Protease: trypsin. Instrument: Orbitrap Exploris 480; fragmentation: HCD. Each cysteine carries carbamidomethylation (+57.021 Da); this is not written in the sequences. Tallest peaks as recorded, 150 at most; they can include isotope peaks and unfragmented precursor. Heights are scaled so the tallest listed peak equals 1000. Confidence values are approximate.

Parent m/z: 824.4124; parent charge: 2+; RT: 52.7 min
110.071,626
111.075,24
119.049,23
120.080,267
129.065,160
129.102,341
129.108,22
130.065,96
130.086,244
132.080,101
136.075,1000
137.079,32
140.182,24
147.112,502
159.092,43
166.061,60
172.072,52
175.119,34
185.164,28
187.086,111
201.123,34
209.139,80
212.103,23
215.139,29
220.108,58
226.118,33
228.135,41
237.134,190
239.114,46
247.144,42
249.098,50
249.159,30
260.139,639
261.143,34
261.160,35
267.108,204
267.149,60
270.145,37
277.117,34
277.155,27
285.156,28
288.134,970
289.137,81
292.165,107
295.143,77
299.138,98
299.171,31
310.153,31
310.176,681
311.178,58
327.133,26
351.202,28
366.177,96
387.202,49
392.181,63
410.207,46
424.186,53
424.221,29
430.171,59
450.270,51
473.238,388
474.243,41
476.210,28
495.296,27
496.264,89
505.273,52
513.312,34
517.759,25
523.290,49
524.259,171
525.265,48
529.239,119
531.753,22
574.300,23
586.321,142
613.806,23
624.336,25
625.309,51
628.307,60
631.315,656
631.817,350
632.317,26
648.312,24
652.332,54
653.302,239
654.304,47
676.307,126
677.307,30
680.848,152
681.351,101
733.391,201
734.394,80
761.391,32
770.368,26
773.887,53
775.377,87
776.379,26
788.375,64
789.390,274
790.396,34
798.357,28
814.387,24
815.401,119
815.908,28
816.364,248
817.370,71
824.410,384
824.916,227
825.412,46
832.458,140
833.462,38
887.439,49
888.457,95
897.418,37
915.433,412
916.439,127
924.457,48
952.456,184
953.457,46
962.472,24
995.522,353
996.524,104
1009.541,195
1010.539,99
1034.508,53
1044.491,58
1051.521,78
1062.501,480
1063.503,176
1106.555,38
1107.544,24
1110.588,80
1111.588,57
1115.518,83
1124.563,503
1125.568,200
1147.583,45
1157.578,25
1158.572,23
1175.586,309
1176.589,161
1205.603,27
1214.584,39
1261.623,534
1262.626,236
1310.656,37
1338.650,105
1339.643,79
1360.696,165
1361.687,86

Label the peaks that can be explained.
147.112: y1 | 310.176: y2 | 473.238: y3 | 586.321: y4 | 733.391: y5 | 832.458: y6 | 995.522: y7 | 1124.563: y8 | 1261.623: y9 | 631.315: y9^2+ | 1360.696: y10 | 680.848: y10^2+ | 773.887: y11^2+ | 288.134: b2 | 387.202: b3 | 524.259: b4 | 653.302: b5 | 816.364: b6 | 915.433: b7 | 1062.501: b8 | 531.753: b8^2+ | 1175.586: b9 | 1338.650: b10 | 129.102: y1-H2O | 130.086: y1-NH3 | 292.165: y2-H2O | 1106.555: y8-H2O | 1107.544: y8-NH3 | 798.357: b6-H2O | 897.418: b7-H2O | 1044.491: b8-H2O | 1157.578: b9-H2O | 260.139: a2 | 496.264: a4 | 625.309: a5 | 788.375: a6 | 887.439: a7 | 1034.508: a8 | 1147.583: a9 | 1310.656: a10 | 815.401: parent-H2O^2+ | 824.410: parent^2+ | 209.139: internal VH-CO | 237.134: internal VH | 239.114: internal HE-CO | 247.144: internal VF | 249.098: internal HE-H2O | 249.159: internal LY-CO | 261.160: internal FL | 267.108: internal HE | 277.155: internal LY | 299.138: internal YY-CO | 327.133: internal YY | 366.177: internal VHE | 392.181: internal EYV | 410.207: internal YVF | 424.221: internal FLY | 430.171: internal HEY | 523.290: internal YVFL | 529.239: internal VHEY | 110.071: imm H | 120.080: imm F | 136.075: imm Y | 159.092: imm W | 111.075: imm H M+1 | 137.079: imm Y M+1 | 261.143: a2 M+1 | 289.137: b2 M+1 | 311.178: y2 M+1 | 474.243: y3 M+1 | 525.265: b4 M+1 | 631.817: y9^2+ M+1 | 632.317: y9^2+ M+2 | 654.304: b5 M+1 | 681.351: y10^2+ M+1 | 734.394: y5 M+1 | 815.908: parent-H2O^2+ M+1 | 817.370: b6 M+1 | 824.916: parent^2+ M+1 | 825.412: parent^2+ M+2 | 833.462: y6 M+1 | 916.439: b7 M+1 | 996.524: y7 M+1 | 1063.503: b8 M+1 | 1125.568: y8 M+1 | 1158.572: b9-H2O M+1 | 1176.589: b9 M+1 | 1262.626: y9 M+1 | 1339.643: b10 M+1 | 1361.687: y10 M+1

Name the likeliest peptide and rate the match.
TWVHEYVFLYYK (confident, 99%)

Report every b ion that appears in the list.
b2, b3, b4, b5, b6, b7, b8, b9 and b10.

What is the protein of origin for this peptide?
Seed linoleate 9S-lipoxygenase-3 (LOX1.3, P09186, Glycine max), residues 642 to 653 (not unique: other genes encoding it, 2).

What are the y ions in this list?
y1, y2, y3, y4, y5, y6, y7, y8, y9, y10 and y11.

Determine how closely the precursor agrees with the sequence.
The error is -1.9 ppm relative to the theoretical m/z of 824.4139.